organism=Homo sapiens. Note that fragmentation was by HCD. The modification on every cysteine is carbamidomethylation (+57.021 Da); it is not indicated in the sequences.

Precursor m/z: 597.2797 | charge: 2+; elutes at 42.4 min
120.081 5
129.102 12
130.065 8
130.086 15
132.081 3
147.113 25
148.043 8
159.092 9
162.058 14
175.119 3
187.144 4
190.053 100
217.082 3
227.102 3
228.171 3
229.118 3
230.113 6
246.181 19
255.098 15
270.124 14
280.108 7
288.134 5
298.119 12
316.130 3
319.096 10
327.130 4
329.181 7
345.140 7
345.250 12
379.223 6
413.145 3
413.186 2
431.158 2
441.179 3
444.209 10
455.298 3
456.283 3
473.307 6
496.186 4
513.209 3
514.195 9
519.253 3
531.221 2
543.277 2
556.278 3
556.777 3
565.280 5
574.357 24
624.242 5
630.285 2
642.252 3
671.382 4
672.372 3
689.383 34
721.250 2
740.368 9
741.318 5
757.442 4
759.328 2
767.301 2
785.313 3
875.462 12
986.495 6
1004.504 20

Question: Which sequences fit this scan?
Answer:
#1 (ac)-M(ox)EWDTQVVK | 99%

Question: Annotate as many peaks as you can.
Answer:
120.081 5 ?
129.102 12 y1-H2O
130.065 8 ?
130.086 15 y1-NH3
132.081 3 ?
147.113 25 y1
148.043 8 ?
159.092 9 imm. W
162.058 14 a1
175.119 3 ?
187.144 4 ?
190.053 100 b1
217.082 3 int DT
227.102 3 ?
228.171 3 y2-H2O
229.118 3 ?
230.113 6 int TQ
246.181 19 y2
255.098 15 b2-CH4SO
270.124 14 ?
280.108 7 ?
288.134 5 int EW-CO
298.119 12 int EW-H2O
316.130 3 int EW
319.096 10 b2
327.130 4 int DTQ-H2O
329.181 7 int TQV
345.140 7 int DTQ
345.250 12 y3
379.223 6 ?
413.145 3 int EWD-H2O
413.186 2 ?
431.158 2 int EWD
441.179 3 b3-CH4SO
444.209 10 int DTQV
455.298 3 y4-H2O
456.283 3 y4-NH3
473.307 6 y4
496.186 4 ?
513.209 3 ?
514.195 9 ?
519.253 3 ?
531.221 2 int WDTQ
543.277 2 ?
556.278 3 ?
556.777 3 ?
565.280 5 parent-CH4SO(2+)
574.357 24 y5
624.242 5 ?
630.285 2 ?
642.252 3 ?
671.382 4 ?
672.372 3 ?
689.383 34 y6
721.250 2 b5
740.368 9 ?
741.318 5 ?
757.442 4 ?
759.328 2 ?
767.301 2 ?
785.313 3 b6-CH4SO
875.462 12 y7
986.495 6 y8-H2O
1004.504 20 y8

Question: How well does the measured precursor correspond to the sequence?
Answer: Taking 597.2790 as the calculated m/z, the error equals +1.2 ppm.

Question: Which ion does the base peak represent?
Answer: m/z 190.053 corresponds to b1, i.e. the first residue (M), charge 1+.